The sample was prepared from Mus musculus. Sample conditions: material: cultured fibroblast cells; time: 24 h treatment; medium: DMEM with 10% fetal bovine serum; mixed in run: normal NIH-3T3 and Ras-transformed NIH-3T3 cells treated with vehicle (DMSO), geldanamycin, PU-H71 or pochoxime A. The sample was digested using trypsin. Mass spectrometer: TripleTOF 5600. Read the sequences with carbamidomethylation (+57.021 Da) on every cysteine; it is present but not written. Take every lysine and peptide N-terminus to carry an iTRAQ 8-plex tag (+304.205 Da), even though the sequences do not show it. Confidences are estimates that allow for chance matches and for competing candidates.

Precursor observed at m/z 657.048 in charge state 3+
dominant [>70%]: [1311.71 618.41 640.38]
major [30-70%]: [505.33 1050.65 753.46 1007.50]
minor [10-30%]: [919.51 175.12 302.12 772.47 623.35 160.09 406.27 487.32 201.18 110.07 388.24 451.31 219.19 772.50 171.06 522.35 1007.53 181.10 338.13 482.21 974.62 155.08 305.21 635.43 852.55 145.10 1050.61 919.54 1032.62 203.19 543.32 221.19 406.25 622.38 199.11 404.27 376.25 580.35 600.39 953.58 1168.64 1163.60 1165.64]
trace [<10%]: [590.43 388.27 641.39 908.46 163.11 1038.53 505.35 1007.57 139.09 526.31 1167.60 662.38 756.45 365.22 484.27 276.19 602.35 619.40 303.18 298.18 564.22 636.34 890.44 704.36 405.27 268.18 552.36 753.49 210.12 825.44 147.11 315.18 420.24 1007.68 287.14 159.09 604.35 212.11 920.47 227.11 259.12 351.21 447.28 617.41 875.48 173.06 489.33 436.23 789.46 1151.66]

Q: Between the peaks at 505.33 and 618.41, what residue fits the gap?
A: The peaks are 113.08 apart, matching leucine or isoleucine (L/I) with residue mass 113.08.

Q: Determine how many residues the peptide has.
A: It contains 16 residues.

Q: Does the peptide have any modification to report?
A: Yes, record oxidation on M6.

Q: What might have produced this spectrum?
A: {"TVIPGM(+15.99)PTVIPPGLTR": "very high"}

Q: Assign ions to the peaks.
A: {"618.41": "b3", "640.38": "y6", "505.33": "b2", "1050.65": "y10", "753.46": "y7", "919.51": "b6", "175.12": "y1", "302.12": "int. PGM(+15.99)", "623.35": "y6-NH3", "406.27": "b1", "487.32": "b2-H2O", "772.50": "b5", "305.21": "cleaved tag", "852.55": "y8", "1032.62": "y10-H2O", "543.32": "y5", "622.38": "y6-H2O", "600.39": "b3-H2O", "953.58": "y9", "590.43": "a3", "526.31": "y5-NH3", "298.18": "int. PTV"}

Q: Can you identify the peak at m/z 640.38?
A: m/z 640.38 = y6; the last 6 residues (PPGLTR), charge 1+.

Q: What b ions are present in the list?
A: b1, b2, b3, b5 and b6.

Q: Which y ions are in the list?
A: y1, y5, y6, y7, y8, y9 and y10.